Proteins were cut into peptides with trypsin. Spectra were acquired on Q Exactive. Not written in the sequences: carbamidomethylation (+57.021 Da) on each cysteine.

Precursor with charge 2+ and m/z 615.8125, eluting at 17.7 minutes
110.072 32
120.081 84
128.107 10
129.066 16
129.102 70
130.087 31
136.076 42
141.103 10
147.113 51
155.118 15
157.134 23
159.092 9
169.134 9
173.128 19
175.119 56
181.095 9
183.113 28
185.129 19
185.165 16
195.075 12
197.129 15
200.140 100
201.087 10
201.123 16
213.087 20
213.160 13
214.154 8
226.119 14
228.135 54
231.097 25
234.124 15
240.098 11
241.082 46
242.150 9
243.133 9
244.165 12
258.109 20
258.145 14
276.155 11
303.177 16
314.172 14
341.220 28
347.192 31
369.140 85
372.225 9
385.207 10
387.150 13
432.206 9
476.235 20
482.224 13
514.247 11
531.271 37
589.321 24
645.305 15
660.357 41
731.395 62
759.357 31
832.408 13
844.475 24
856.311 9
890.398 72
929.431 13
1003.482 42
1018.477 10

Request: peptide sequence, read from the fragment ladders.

Precursor m/z 615.8125, charge 2+, neutral mass 1229.610 Da.

Take water plus a proton (19.018) as the start and read the y series from the C-terminus:
y1 147.113: +128.095 = K
y2 276.155: +129.042 = E
y3 347.192: +71.037 = A
y4 476.235: +129.043 = E
y5 589.321: +113.086 = L/I
y6 660.357: +71.036 = A
y7 731.395: +71.038 = A
y8 844.475: +113.080 = L/I
What remains between the final y ion and the whole peptide (MH+)? 386.14 = residues left unassigned

These singly charged ions give only part of the sequence: [386.14]LAALEAEK. I and L are not distinguished.

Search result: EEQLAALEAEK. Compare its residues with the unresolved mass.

Gap 386.14 -> EEQ (386.144)
Total: 1229.614 Da calculated, 1229.610 Da from the precursor.

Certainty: secure, 99%
Fragment matches: 369.14 [b3-H2O] | 129.10 [y1-H2O] | 731.40 [y7] | 147.11 [y1] | 241.08 [b2-H2O] | 660.36 [y6] | 130.09 [y1-NH3] | 347.19 [y3] | 231.10 [a2] | 589.32 [y5] | 844.48 [y8] | 476.24 [y4] | 258.15 [y2-H2O] | 314.17 [int ALE] | 387.15 [b3] | 482.22 [b4-H2O] | 276.16 [y2] | 385.21 [int AALE]